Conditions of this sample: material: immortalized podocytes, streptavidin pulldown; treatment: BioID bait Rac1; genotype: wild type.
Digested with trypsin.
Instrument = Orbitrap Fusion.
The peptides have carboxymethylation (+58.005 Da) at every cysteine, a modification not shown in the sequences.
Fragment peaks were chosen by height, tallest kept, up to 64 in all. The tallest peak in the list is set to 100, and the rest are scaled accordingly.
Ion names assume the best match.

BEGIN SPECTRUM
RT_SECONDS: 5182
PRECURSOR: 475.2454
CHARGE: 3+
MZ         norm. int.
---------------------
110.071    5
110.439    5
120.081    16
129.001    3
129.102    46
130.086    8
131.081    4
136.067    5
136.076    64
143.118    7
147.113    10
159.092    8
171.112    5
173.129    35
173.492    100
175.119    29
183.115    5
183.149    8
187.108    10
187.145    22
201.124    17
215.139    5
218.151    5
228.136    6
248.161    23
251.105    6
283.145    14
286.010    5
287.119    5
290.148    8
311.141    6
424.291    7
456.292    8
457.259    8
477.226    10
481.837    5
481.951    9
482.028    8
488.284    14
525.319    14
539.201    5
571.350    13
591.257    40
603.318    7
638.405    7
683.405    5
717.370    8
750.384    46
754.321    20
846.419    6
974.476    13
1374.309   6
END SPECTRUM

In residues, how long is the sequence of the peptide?
Peptide length = 11 residues.

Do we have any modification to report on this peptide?
None to report.

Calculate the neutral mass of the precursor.
1422.714 Da = 3 × (m/z − 1.00728).

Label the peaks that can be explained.
Imm-Y (136.076), Imm-W (159.092), y1 (175.119), a2 (187.145), b2 (215.139), y2 (290.148), b4-H2O (424.291), b5 (571.350), y4 (591.257), y5 (754.321)

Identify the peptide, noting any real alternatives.
TIKVEVYDWDR, 99%

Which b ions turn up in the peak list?
b2 and b5.

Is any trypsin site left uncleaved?
The enzyme failed to cut after K3, giving a count of 1.